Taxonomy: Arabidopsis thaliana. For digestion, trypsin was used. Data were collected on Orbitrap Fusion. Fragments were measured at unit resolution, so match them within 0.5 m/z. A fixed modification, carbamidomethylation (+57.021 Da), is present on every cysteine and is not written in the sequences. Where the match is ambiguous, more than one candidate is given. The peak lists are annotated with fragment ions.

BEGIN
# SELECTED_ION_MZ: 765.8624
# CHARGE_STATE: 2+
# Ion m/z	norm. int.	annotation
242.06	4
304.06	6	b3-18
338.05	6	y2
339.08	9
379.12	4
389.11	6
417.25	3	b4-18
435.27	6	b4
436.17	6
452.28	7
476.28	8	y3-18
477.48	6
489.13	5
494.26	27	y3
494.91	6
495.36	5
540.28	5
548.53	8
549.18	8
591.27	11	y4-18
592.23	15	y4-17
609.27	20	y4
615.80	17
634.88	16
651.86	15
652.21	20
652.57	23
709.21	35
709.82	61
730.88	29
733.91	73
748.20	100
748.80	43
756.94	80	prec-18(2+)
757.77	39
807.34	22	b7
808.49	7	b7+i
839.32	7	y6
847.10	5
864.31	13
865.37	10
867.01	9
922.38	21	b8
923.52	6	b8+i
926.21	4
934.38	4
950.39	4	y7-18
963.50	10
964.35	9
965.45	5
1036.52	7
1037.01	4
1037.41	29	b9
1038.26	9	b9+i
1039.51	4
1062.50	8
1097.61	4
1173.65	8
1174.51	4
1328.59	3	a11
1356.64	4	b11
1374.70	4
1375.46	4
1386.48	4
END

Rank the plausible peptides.
YGTIKEDDDRYR [99%]